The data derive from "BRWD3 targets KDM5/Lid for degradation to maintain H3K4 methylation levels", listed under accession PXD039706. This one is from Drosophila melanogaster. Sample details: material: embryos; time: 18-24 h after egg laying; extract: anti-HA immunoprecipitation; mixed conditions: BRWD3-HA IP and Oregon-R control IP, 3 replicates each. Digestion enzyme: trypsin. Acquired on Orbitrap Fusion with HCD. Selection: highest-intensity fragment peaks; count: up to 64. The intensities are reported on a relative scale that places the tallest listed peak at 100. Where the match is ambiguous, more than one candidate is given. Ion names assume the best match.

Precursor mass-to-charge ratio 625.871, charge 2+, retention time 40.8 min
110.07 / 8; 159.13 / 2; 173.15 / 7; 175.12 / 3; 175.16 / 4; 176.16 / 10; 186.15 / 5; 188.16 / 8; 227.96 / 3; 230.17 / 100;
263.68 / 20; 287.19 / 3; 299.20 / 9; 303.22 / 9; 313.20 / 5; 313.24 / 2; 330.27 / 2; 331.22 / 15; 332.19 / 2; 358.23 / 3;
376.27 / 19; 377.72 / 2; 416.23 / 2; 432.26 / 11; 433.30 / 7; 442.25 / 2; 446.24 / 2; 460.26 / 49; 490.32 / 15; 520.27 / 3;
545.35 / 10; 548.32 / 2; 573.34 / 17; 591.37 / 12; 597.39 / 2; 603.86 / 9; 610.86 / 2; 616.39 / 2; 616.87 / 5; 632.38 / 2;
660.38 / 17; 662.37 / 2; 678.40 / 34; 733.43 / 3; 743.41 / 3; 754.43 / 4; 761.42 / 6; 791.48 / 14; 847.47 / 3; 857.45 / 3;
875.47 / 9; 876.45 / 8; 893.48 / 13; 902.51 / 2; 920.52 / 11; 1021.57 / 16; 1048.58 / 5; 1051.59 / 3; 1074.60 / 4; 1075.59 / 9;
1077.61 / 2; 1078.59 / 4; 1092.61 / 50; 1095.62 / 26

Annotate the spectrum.
376.27 y1 +K[TMT6plex]
490.32 y2 +N
591.37 y3 +T
678.40 y4 +S
791.48 y5 +I
920.52 y6 +E
331.22 b1 +[TMT6plex]-T
460.26 b2 +E
573.34 b3 +I
660.38 b4 +S
761.42 b5 +T
875.47 b6 +N
902.51 y6-18
442.25 b2-18
743.41 b5-18
857.45 b6-18
303.22 a1
432.26 a2
545.35 a3
632.38 a4
733.43 a5
847.47 a6
616.87 p-18^2
230.17 whole tag

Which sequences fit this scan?
[TMT6plex]-TEISTNK[TMT6plex] [99%]

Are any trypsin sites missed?
Missed cleavages: none.

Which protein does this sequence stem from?
Ribosome biogenesis protein WDR12 homolog (CG6724, Q9VKQ3), residues 287 to 293 (not unique: other genes encoding it, 1).

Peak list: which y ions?
y1, y2, y3, y4, y5 and y6.